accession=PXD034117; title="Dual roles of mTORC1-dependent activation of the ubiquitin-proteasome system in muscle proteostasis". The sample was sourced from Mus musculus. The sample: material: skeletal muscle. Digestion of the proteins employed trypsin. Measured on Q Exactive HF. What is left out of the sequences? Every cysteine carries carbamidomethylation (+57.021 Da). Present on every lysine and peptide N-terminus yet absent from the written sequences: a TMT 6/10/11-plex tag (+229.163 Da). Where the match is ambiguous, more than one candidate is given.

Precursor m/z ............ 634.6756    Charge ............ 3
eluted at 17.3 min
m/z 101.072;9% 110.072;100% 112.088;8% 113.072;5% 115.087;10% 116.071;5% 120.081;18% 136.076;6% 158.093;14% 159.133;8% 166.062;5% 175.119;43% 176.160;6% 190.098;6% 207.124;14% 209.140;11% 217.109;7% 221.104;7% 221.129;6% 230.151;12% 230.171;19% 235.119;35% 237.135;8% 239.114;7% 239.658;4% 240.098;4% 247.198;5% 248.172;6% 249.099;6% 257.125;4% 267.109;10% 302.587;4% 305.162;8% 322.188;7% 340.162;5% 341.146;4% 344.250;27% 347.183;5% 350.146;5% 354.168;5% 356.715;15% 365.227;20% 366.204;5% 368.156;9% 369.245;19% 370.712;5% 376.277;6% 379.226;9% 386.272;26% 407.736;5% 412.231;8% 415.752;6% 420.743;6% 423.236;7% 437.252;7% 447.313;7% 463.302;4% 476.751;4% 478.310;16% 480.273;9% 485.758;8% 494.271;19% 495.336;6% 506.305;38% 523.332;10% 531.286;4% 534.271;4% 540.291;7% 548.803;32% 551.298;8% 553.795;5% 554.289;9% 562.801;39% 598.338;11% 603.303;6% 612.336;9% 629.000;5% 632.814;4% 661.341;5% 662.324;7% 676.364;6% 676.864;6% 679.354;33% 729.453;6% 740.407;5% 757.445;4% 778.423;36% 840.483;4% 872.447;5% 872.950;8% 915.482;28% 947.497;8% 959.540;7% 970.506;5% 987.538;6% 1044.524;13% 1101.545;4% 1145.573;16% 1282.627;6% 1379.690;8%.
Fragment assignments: 175.119 = y1, 322.188 = y2, 423.236 = y3, 551.298 = y4, 679.354 = y5, 778.423 = y6, 915.482 = y7, 1044.524 = y8, 1145.573 = y9, 1282.627 = y10, 1379.690 = y11, 386.272 = b1, 523.332 = b2, 757.445 = b4, 379.226 = b4++, 987.538 = b6, 494.271 = b6++, 562.801 = b7++, 612.336 = b8++, 676.364 = b9++, 158.093 = y1-NH3, 305.162 = y2-NH3, 534.271 = y4-NH3, 661.341 = y5-H2O, 662.324 = y5-NH3, 632.814 = y10-H2O++, 506.305 = b2-NH3, 370.712 = b4-NH3++, 840.483 = b5-H2O, 420.743 = b5-H2O++, 970.506 = b6-NH3, 485.758 = b6-NH3++, 553.795 = b7-H2O++, 554.289 = b7-NH3++, 495.336 = a2, 729.453 = a4, 959.540 = a6, 629.000 = parent-NH3+++, 207.124 = int. HP-CO, 209.140 = int. HV-CO, 221.104 = int. HT-H2O, 235.119 = int. HP, 237.135 = int. HV, 239.114 = int. HT, 249.099 = int. EH-H2O, 257.125 = int. QQ, 267.109 = int. EH, 350.146 = int. HTE-H2O, 368.156 = int. HTE, 101.072 = imm(Q), 110.072 = imm(H), 112.088 = imm(R-NH3), 120.081 = imm(F), 230.171 = intact tag, 676.864 = b9++ M+1
Likeliest peptide: RHPHTEHVQQTFR
Conf.: 99%
Mods: only the fixed ones | Molecular formula: C80[13C]4H129N28[15N]O22 | Precursor mass error: +4.1 ppm | Bond coverage: 12 of 12 | Taxon: Mus musculus | Measured neutral mass: 1901.005 Da | Order not fixed by the main ion series: none